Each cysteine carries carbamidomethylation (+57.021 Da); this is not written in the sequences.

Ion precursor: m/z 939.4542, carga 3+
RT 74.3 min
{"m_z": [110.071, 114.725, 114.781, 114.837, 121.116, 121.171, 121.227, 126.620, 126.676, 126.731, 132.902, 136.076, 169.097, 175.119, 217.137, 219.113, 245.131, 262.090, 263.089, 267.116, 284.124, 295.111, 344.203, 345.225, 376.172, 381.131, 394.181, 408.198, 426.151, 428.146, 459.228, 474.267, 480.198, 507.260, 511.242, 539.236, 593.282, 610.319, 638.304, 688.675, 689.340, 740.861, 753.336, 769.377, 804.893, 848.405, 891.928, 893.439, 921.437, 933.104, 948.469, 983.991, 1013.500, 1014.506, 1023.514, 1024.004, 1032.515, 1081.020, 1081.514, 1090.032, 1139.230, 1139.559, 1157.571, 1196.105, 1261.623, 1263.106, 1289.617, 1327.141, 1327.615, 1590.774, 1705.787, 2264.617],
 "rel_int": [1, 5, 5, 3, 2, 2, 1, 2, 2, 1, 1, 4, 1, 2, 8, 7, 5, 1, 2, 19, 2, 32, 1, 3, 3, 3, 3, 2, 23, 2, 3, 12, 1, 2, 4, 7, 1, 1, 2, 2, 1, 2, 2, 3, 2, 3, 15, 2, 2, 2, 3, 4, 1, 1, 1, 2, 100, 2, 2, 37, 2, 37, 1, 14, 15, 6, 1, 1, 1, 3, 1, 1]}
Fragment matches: 175.119 = y1; 345.225 = y3; 474.267 = y4; 740.861 = y13++; 769.377 = y14++; 804.893 = y15++; 848.405 = y16++; 891.928 = y17++; 948.469 = y18++; 983.991 = y19++; 1032.515 = y20++; 1090.032 = y21++; 1139.559 = y22++; 1196.105 = y23++; 1261.623 = y24++; 1327.141 = y25++; 295.111 = b2; 426.151 = b3; 539.236 = b4; 638.304 = b5; 753.336 = b6; 921.437 = b8; 1590.774 = y15-H2O; 1023.514 = y20-H2O++; 1081.020 = y21-H2O++; 1081.514 = y21-NH3++; 1024.004 = b20-H2O++; 267.116 = a2; 511.242 = a4; 169.097 = internal-PA; 217.137 = internal-MI-CO; 245.131 = internal-MI; 263.089 = internal-MM; 284.124 = internal-DPA; 344.203 = internal-MIV; 376.172 = internal-MMI; 459.228 = internal-MIVD; 136.076 = Y immonium
First choice: YMMIVDPAISSAGPAGSYRPYDEGLR, 99%
Formula: C124H190N32O39S2 | Share of listed intensity explained: 84% | Backbone bonds with an ion: 16 of 25 | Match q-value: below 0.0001 | From protein: Lysosomal alpha-glucosidase (Gaa, P70699) | Residues: 438-463 | Species: Mus musculus | Residues whose order the peaks leave open: P14-D22, G24-L25

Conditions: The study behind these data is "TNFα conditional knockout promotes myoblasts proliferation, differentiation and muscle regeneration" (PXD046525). Species sampled: Mus musculus. Conditions of this sample: material: primary myoblasts; genotype: floxed control (Tnf flox); time: 2 days differentiation; extract: nuclear protein fraction. Cleaved with trypsin. The fragmentation method was HCD, and the measurements were made on Orbitrap Exploris 480.